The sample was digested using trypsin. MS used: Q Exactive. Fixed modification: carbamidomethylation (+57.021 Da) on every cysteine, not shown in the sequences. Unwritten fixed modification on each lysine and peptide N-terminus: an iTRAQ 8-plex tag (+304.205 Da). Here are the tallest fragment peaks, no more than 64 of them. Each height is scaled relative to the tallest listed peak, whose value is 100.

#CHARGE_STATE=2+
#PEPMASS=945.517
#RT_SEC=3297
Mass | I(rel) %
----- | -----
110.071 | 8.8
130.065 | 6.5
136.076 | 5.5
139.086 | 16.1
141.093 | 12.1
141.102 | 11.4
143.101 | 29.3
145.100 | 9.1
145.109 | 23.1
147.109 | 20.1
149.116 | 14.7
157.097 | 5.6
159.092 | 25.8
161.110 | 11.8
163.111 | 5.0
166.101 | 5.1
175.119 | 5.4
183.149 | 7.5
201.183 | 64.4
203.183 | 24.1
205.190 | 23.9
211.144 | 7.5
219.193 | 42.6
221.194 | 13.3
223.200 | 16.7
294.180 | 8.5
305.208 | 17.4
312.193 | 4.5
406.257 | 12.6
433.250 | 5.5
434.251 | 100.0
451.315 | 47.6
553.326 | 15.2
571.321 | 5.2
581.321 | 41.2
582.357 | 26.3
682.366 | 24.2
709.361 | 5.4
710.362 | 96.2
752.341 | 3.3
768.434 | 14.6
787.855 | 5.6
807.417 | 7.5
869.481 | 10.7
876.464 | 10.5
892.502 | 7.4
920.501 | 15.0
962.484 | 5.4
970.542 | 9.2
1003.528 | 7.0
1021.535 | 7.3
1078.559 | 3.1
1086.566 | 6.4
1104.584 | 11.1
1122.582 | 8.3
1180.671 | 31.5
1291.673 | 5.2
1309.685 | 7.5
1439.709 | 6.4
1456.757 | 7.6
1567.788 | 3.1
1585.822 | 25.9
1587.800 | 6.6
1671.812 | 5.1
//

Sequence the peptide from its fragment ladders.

The precursor ion at m/z 945.517 carries charge 2+, so its neutral mass is 1889.019 Da.

Reading from the C-terminal end, the y series starts at water plus a proton (19.018):
y1 451.315: +432.297 = K(+304.21)
y2 582.357: +131.042 = M
y3 768.434: +186.077 = W
y4 869.481: +101.047 = T
y5 970.542: +101.061 = T
y7 1180.671: +210.129 = a gap consistent with L/I + P
MH+ exceeds the last y ion by 709.36, corresponding to a gap of unknown composition

In the b series, reading runs from the N-terminus and begins at a proton (1.007):
b1 434.251: +433.244 = E with the terminal +304.21
b2 581.321: +147.070 = F
b3 710.362: +129.041 = E
b4 807.417: +97.055 = P
b5 920.501: +113.084 = L/I
b6 1021.535: +101.034 = T
b7 1122.582: +101.047 = T
b9 1439.709: +317.127 = a gap consistent with M + W
Gap from the last b ion to MH+ - H2O: 432.31 = K(+304.21)

Calculated mass 1889.022 Da; matched peptide EFEPLTTWMK. The mass differences alone cannot distinguish L from I.

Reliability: very high
Peak labels:
- 159.092: immonium W
- 183.149: int. PL-CO
- 211.144: int. PL
- 294.180: int. PLT-H2O
- 312.193: int. PLT
- 406.257: a1
- 434.251: b1
- 451.315: y1
- 553.326: a2
- 581.321: b2
- 582.357: y2
- 682.366: a3
- 710.362: b3
- 768.434: y3
- 807.417: b4
- 869.481: y4
- 892.502: a5
- 920.501: b5
- 970.542: y5
- 1003.528: b6-H2O
- 1021.535: b6
- 1104.584: b7-H2O
- 1122.582: b7
- 1180.671: y7
- 1309.685: y8
- 1439.709: b9
- 1456.757: y9